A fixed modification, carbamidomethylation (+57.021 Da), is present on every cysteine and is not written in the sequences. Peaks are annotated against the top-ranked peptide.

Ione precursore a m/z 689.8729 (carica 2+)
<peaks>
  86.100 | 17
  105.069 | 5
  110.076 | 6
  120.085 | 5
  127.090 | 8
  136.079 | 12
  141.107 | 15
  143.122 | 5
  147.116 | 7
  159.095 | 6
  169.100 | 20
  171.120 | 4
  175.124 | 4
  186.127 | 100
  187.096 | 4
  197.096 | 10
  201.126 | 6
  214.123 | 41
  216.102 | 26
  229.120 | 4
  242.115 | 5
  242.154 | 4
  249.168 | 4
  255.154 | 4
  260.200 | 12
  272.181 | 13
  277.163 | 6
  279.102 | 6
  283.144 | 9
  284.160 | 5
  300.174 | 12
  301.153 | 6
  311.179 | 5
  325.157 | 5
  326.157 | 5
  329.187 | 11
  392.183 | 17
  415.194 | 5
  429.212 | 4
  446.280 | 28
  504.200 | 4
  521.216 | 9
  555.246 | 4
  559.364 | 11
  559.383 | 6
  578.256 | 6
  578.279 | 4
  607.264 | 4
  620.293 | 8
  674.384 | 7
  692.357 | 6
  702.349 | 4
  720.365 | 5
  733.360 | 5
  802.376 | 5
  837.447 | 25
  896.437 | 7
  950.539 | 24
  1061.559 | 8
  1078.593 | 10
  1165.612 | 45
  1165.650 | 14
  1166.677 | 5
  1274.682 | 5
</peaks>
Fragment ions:
y1 +K 147.116
y2 +I 260.200
y3 +W 446.280
y4 +I 559.364
y5 +D 674.384
y6 +Y 837.447
y7 +L 950.539
y8 +Q 1078.593
y9 +S 1165.612
b2 +NV 214.123
b3 +S 301.153
b4 +Q 429.212
y5-NH3^2+ 329.187
y8-NH3 1061.559
b2-NH3 197.096
b3-H2O 283.144
b7-H2O 802.376
a2 186.127
internal DI-CO 201.126
internal DI 229.120
internal IW 300.174
internal LYD 392.183
Imm-L/I 86.100
Imm-Y 136.079
Imm-W 159.095
Potential peptides: {"NVSQLYDIWIK": "99%"}
Modified residues: none | Calculated mass: 1377.7293 Da | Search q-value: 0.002 | Measured neutral mass: 1377.731 Da | Residues the ladder does not order: N1-V2

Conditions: Derived from Schistosoma haematobium. Recorded for this sample: run type: fraction series; strain: Egyptian strain; extract: OFFGEL fraction, trypsin digest; fraction: 8. Proteolysis was carried out with trypsin. Source instrument: TripleTOF 5600.